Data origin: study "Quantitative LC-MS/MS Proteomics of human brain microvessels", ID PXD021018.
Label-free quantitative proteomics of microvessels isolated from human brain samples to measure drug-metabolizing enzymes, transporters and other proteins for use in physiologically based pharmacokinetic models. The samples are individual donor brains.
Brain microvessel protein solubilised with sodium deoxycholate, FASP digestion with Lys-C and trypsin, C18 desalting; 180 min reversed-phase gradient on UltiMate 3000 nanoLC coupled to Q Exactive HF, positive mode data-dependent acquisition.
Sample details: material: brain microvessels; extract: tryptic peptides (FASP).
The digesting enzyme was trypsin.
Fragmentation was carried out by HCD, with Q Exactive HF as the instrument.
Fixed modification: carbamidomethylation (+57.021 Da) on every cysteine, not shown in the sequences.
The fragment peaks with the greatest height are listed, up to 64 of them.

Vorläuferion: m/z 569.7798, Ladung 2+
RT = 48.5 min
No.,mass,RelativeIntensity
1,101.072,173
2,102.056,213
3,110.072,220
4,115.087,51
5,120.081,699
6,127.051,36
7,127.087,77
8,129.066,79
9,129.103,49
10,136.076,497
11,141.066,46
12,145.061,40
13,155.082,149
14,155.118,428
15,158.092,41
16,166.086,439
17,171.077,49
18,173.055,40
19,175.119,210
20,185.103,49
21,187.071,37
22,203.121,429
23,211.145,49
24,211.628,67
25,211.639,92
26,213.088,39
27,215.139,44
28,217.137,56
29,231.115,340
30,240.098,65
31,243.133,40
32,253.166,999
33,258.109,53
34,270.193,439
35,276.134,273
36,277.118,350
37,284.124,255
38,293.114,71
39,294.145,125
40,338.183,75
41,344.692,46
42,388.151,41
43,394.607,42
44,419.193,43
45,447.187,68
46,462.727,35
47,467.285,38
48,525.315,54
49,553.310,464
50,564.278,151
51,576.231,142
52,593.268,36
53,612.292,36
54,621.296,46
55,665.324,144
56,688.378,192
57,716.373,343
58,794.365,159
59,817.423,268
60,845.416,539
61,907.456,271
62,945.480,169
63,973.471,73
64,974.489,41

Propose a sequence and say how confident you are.
- IRPGEYEQF (prob. 0.99)

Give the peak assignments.
101.07 Imm-Q | 102.06 Imm-E | 120.08 Imm-F | 127.09 int PG-CO | 136.08 Imm-Y | 155.08 int PG | 166.09 y1 | 187.07 int GE | 240.10 int EQ-H2O | 253.17 b2-NH3 | 258.11 int EQ | 270.19 b2 | 276.13 y2-H2O | 277.12 y2-NH3 | 284.12 int PGE | 293.11 int EY | 294.15 y2 | 447.19 int PGEY | 525.32 a5 | 553.31 b5 | 576.23 int PGEYE | 688.38 a6 | 716.37 b6 | 817.42 a7 | 845.42 b7 | 945.48 a8 | 973.47 b8